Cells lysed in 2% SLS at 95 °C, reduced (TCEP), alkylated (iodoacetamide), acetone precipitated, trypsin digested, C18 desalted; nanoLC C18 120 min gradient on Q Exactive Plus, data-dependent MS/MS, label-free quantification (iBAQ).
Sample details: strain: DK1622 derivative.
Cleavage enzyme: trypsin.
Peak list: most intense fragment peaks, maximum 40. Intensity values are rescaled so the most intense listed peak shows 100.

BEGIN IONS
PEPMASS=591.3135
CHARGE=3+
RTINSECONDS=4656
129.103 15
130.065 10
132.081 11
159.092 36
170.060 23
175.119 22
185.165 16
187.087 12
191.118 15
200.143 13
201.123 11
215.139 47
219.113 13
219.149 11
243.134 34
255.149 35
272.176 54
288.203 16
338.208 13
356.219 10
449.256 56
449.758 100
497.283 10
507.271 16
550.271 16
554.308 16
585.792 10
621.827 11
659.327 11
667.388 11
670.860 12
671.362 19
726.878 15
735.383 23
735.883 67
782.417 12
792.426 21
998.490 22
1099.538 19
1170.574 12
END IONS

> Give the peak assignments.
y_1+ +R at 175.119 | y_2+ +L at 288.203 | y_4+ +HE at 554.308 | y_5+ +L at 667.388 | y_6+ +D at 782.417 | y_8+ +SE at 998.490 | y_9+ +T at 1099.538 | y_9++ at 550.271 | y_10+ +A at 1170.574 | y_10++ at 585.792 | y_11++ +F at 659.327 | b_2+ +EL at 243.134 | b_3+ +L at 356.219 | b_3-H2O+ at 338.208 | a_2+ at 215.139

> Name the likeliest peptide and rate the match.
{"ELLVFATSEDLHELR": 0.99}

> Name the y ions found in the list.
y1, y2, y4, y5, y6, y8, y9, y10 and y11.

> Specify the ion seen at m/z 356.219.
The identity of the m/z 356.219 peak is b_3+: the first 3 residues (ELL), charge 1+.